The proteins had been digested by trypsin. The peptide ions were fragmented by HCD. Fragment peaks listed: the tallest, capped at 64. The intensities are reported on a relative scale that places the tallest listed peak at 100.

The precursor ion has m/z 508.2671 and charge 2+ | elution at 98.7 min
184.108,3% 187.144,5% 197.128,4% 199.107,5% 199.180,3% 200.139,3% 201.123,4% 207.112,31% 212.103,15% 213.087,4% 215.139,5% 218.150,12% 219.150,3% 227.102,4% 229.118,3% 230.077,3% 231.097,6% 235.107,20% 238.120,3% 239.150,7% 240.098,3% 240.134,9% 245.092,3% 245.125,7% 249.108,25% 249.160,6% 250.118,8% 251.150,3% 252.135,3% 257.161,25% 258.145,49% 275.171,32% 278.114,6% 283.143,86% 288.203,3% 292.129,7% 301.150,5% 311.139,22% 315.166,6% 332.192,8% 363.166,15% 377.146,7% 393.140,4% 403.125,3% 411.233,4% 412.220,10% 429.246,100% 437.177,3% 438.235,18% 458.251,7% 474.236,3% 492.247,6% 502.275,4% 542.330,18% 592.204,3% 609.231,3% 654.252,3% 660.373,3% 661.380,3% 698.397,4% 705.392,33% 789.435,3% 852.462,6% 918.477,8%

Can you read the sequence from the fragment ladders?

Precursor (2+) at m/z 508.2671: neutral mass 1014.520 Da.

The y ladder begins at 19.018 (water plus a proton) and is read from the C-terminus:
y2 218.150: +199.132 = maybe A + K; order not shown
y3 332.192: +114.042 = N
y4 429.246: +97.054 = P
y5 542.330: +113.084 = L/I
y6 705.392: +163.062 = Y
y7 852.462: +147.070 = F
Spacing between the final y ion and MH+: 163.06 = Y

So far the sequence reads YFYLPN<gap 199.132>, with masses in place of the unread parts. L stands for leucine or isoleucine, which have the same mass.

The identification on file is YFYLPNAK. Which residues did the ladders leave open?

199.132: AK, 199.132 by calculation
Whole peptide: calculated 1014.517 Da, measured 1014.520.

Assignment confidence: 0.99
Fragment ions:
* 218.150 = y2
* 332.192 = y3
* 429.246 = y4
* 542.330 = y5
* 705.392 = y6
* 852.462 = y7
* 311.139 = b2
* 200.139 = y2-H2O
* 201.123 = y2-NH3
* 315.166 = y3-NH3
* 411.233 = y4-H2O
* 412.220 = y4-NH3
* 283.143 = a2
* 184.108 = PN-CO internal
* 212.103 = PN internal